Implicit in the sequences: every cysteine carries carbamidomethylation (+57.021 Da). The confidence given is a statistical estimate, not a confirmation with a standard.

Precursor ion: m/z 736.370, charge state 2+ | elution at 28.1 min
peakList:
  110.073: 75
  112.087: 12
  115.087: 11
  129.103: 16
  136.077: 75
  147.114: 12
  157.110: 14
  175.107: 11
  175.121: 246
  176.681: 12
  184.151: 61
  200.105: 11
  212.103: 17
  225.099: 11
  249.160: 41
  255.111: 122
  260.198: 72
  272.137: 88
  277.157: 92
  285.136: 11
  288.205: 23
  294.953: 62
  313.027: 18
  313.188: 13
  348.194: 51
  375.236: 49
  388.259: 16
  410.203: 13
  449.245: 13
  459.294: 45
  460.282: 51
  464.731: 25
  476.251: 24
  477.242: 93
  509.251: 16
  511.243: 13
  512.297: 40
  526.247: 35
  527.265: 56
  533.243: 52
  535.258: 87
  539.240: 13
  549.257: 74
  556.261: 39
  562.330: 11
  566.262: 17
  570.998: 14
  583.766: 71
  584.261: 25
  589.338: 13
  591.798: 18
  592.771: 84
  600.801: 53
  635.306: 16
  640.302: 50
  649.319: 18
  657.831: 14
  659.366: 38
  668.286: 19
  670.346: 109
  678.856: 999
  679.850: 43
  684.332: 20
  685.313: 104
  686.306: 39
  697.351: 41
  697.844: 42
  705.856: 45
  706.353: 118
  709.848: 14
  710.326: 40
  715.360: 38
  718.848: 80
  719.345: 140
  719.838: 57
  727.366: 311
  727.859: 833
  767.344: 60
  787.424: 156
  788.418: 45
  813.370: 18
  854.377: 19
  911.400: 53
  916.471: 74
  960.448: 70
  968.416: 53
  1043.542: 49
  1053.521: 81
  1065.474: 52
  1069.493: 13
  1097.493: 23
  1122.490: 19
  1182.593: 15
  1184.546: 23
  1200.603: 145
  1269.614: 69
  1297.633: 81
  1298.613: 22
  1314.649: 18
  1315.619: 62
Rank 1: DRFHEQFHSLR, 99%
PTMs: none; Protein's organism: Homo sapiens; Order not fixed by the main ion series: none
Annotation: 175.121: y1, 288.205: y2, 375.236: y3, 512.297: y4, 659.366: y5, 787.424: y6, 916.471: y7, 1053.521: y8, 527.265: y8²⁺, 1200.603: y9, 600.801: y9²⁺, 678.856: y10²⁺, 272.137: b2, 556.261: b4, 685.313: b5, 813.370: b6, 960.448: b7, 1097.493: b8, 549.257: b8²⁺, 1184.546: b9, 592.771: b9²⁺, 1297.633: b10, 649.319: b10²⁺, 157.110: y1-H2O, 1182.593: y9-H2O, 591.798: y9-H2O²⁺, 670.346: y10-NH3²⁺, 255.111: b2-NH3, 539.240: b4-NH3, 668.286: b5-NH3, 583.766: b9-H2O²⁺, 584.261: b9-NH3²⁺, 640.302: b10-H2O²⁺, 1269.614: a10, 727.366: prec-H2O²⁺, 727.859: prec-NH3²⁺, 225.099: HS internal, 285.136: FH internal, 110.073: Imm-H, 112.087: Imm-R-NH3

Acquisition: The biological material was derived from Homo sapiens. Proteins were digested with trypsin. The technique used to fragment the peptides was HCD.